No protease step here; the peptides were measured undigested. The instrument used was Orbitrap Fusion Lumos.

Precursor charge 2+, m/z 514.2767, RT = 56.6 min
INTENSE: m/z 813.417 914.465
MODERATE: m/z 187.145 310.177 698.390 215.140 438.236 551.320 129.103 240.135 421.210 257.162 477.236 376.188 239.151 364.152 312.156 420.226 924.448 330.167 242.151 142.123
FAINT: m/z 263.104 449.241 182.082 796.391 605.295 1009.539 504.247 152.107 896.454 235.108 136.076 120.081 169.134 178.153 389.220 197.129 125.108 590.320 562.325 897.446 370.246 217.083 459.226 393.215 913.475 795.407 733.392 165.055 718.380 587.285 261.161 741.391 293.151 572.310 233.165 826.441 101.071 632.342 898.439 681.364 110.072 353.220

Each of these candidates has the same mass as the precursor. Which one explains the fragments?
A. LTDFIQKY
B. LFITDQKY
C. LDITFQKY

It's A: LTDFIQKY. Count of matched b and y ions: 12 for A, 7 for B and 7 for C.

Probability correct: 99%
Marked peaks:
* 182.082 = y1
* 310.177 = y2
* 438.236 = y3
* 551.320 = y4
* 698.390 = y5
* 813.417 = y6
* 914.465 = y7
* 215.140 = b2
* 330.167 = b3
* 477.236 = b4
* 590.320 = b5
* 718.380 = b6
* 293.151 = y2-NH3
* 420.226 = y3-H2O
* 421.210 = y3-NH3
* 681.364 = y5-NH3
* 795.407 = y6-H2O
* 796.391 = y6-NH3
* 896.454 = y7-H2O
* 897.446 = y7-NH3
* 197.129 = b2-H2O
* 312.156 = b3-H2O
* 459.226 = b4-H2O
* 572.310 = b5-H2O
* 187.145 = a2
* 449.241 = a4
* 562.325 = a5
* 217.083 = int(TD)
* 233.165 = int(FI-CO)
* 235.108 = int(DF-CO)
* 242.151 = int(IQ)
* 257.162 = int(QK)
* 261.161 = int(FI)
* 263.104 = int(DF)
* 364.152 = int(TDF)
* 370.246 = int(IQK)
* 376.188 = int(DFI)
* 389.220 = int(FIQ)
* 504.247 = int(DFIQ)
* 101.071 = immonium Q
* 120.081 = immonium F
* 136.076 = immonium Y